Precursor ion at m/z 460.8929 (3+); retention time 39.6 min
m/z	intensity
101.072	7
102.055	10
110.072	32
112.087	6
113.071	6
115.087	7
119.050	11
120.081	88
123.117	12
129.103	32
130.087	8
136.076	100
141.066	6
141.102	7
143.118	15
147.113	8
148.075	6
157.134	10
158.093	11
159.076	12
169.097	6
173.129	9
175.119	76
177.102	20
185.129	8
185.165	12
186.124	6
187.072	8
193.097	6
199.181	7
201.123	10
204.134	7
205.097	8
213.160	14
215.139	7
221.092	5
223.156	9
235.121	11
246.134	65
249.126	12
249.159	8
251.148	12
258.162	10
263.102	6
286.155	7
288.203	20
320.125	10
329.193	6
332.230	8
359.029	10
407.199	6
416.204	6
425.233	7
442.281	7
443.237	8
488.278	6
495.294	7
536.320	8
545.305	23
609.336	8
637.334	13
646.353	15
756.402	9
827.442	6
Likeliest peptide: YGFDAAFNYK[Carbamidomethyl]K (75%)
Measured neutral mass: 1379.657 Da
Peak assignments: imm F (120.081); y1-H2O (129.103); y1-NH3 (130.087); imm Y (136.076); y1 (147.113); a2 (193.097); b2 (221.092); internal GFD (320.125); y2 (332.230); y3 (495.294); y4 (609.336); y5 (756.402); y6 (827.442)

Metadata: The sample under study is from Streptomyces peucetius subsp. caesius. Digestion was done with trypsin. Spectra were recorded on Q Exactive HF using HCD fragmentation.